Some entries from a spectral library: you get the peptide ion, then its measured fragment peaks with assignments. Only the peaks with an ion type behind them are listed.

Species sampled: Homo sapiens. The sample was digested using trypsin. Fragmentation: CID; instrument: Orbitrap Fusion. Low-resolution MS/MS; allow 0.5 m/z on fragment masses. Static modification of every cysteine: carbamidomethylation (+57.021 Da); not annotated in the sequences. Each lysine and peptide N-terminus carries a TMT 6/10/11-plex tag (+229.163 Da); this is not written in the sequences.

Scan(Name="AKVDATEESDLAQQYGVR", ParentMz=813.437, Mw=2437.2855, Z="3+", mz=[436.9,494.3,523.1,587.5,622.3,652.0,695.5,750.3,751.3,753.0,757.8,804.5,821.8,845.0,909.4,934.8,1132.9,1566.8,1567.8], intensity=[738,53,71,232,65,262,96,144,42,1000,82,163,186,144,101,328,114,213,107], label=["b4^2","y4","b6^2","b7^2","y5","b8^2","b9^2","y6","y6 isotope","b10^2","b3","y7-17","y7","b12^2","b13^2","y8","b17^2","y14","y14 isotope"])
Confidence: high

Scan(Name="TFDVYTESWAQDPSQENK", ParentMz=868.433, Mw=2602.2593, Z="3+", mz=[376.3,466.5,523.9,619.3,623.5,670.9,715.4,760.0,815.4,824.1,834.4,855.1,914.3,931.3,932.5,1046.4,1057.4,1085.3,1154.3,1172.3,1173.3,1174.3,1245.3,1358.5,1359.6,1557.7], intensity=[192,544,182,240,226,568,536,145,124,352,237,342,120,1000,284,795,288,356,247,270,123,200,129,206,131,122], label=["y1","y6^2","y7^2","y3","y9^2","b9-18^2","b10^2","y11^2","y12-18^2","y12^2","y5","b5","y6-17","y6","y6 isotope","y7","b16^2","b7","b8-18","b8","b8 isotope","y8","y9","b9","b9 isotope","b11"])
Confidence: fairly high

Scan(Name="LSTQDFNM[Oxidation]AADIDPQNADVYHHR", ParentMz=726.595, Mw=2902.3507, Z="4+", mz=[619.1,623.8,659.4,661.8,676.6,711.2,733.0,749.3,774.4,775.5,790.6,808.3,809.3,826.1,861.6,921.3,934.7,992.0], intensity=[627,168,112,271,255,654,51,114,227,45,681,73,102,1000,864,158,168,220], label=["y10^2","y16^3","b4","y17^3","y11^2","y5","y12^2","y19^3","b5","b5 isotope","y13^2","y6-18","y6-17","y6 or y14^2","y15^2","b6","y16^2","y17^2"])
Confidence: high